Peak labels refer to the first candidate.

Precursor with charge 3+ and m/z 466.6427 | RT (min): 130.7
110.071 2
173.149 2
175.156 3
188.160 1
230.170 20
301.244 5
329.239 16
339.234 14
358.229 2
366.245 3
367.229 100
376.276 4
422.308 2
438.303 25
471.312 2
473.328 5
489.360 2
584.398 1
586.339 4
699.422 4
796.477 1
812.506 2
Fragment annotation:
376.276  y1 +K[TMT6plex]
473.328  y2 +P
358.229  b1 +[TMT6plex]-Q
471.312  b2 +L
586.339  b3 +D
699.422  b4 +L
812.506  b5 +L
230.170  tag ion
Peptide candidates:
1) [TMT6plex]-QLDLLLPK[TMT6plex] (prob. 90%)
Chemical formula: C60[13C]8H118N12[15N]2O16 | Precursor mass error: +0.2 ppm | Protein's organism: Felis catus | Order not shown by the fragments: none

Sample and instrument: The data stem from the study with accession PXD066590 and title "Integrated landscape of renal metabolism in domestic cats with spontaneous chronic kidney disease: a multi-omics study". Derived from Felis catus. Sample details: material: kidney medulla. Proteolytic enzyme: trypsin. Acquisition instrument: Orbitrap Fusion Lumos.